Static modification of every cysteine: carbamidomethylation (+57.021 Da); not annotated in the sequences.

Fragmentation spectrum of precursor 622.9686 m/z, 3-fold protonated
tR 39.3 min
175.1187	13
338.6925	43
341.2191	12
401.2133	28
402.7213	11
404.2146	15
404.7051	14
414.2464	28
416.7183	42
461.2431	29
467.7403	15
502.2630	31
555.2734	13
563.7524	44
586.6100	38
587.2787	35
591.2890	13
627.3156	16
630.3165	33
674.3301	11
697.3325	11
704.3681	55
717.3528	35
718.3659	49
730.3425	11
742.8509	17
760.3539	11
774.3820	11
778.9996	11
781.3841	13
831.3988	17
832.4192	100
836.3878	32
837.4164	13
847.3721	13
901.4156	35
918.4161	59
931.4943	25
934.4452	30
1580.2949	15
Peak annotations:
175.12	y1 +R
401.21	y3 +PE
502.26	y4 +T
630.32	y5 +Q
717.35	y6 +S
831.40	y7 +N
918.42	y8 +S
836.39	b6
901.42	y8-NH3
674.33	b11-H2O++
Top hit: [+43.0058]-KREESYLSNSQTPER [0.99]
Bond coverage: 8 of 14
Measured neutral mass: 1865.884 Da

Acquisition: Material from Homo sapiens was analysed. Recorded for this sample: strain: NB4; material: cells; medium: RPMI-1640; method: label-free nanoLC-MS/MS, Q Exactive, Top10 HCD. Peptides were generated by digestion with trypsin. Ion dissociation was performed by HCD.